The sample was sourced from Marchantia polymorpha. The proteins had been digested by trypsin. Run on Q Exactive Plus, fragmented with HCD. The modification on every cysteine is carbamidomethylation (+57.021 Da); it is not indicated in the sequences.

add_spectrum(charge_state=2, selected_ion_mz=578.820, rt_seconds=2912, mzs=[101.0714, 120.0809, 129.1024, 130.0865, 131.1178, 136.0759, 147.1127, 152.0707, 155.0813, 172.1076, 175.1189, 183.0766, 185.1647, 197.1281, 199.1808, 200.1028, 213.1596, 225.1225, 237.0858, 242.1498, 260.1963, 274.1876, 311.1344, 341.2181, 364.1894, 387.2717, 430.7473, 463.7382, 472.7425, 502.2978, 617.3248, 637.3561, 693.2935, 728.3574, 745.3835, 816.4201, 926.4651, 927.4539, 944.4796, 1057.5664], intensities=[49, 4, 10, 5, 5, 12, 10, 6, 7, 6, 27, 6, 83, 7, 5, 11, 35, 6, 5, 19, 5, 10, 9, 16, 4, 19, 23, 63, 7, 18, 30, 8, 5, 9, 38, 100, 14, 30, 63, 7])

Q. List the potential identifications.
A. VLQAQDDLVR, 99%

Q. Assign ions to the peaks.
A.
- 175.1189: y1
- 274.1876: y2
- 387.2717: y3
- 502.2978: y4
- 617.3248: y5
- 745.3835: y6
- 816.4201: y7
- 944.4796: y8
- 472.7425: y8^2
- 1057.5664: y9
- 213.1596: b2
- 341.2181: b3
- 728.3574: y6-17
- 364.1894: y6-18^2
- 926.4651: y8-18
- 927.4539: y8-17
- 463.7382: y8-18^2
- 185.1647: a2
- 172.1076: int(QA-28)
- 200.1028: int(QA)
- 242.1498: int(LQ)
- 101.0714: imm(Q)

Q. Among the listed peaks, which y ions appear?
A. y1, y2, y3, y4, y5, y6, y7, y8 and y9.

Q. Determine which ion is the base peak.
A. The peak at m/z 816.4201 is the ion y7, which here means the last 7 residues (AQDDLVR), charge 1+.

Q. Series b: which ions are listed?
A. b2 and b3.